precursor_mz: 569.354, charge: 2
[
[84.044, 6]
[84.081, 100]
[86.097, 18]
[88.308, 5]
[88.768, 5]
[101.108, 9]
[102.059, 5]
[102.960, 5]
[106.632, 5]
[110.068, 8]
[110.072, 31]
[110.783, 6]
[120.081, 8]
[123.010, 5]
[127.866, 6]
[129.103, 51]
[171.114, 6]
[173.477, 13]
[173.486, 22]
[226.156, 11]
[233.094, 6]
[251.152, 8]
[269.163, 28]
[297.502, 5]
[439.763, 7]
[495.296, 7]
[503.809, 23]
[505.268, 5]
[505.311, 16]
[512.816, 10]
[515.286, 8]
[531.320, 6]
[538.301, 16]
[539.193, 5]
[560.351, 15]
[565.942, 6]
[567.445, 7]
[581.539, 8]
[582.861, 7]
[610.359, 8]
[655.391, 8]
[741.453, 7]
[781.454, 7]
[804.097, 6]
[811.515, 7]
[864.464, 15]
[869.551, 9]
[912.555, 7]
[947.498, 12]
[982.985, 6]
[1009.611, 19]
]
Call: KPTSTKIIHL
Chance of being right: 99%
PTMs: none | Formula: C52H92N14O14 | Bond coverage: 6 of 9 | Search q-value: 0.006 | Source protein: Sterile alpha motif domain-containing protein 9 (SAMD9, Q5K651) | Order not fixed by the main ion series: S4-T5, K6-I8
Peak identities:
84.081	K-NH3 immonium
110.072	H immonium
269.163	y2
503.809	b9(2+)
1009.611	y9
86.097	L/I immonium
505.311	y9(2+)
560.351	precursor-H2O(2+)
226.156	b2
101.108	a1
869.551	b8
515.286	b5
251.152	y2-H2O
912.555	y8
811.515	y7
495.296	b9-NH3(2+)

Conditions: The material is from Homo sapiens. Conditions of this sample: run type: fraction series; strain: SK-N-MC expressing HLA-A*02:01; material: cells; health: Ewing sarcoma; treatment: interferon gamma; dose: 100 IU/mL; time: 24 h; extract: HLA class I peptides (bb7.2 immunoprecipitation); fraction: 8. Peptides analyzed as is, no protease digest. Fragment spectra were generated by HCD and measured on Orbitrap Fusion.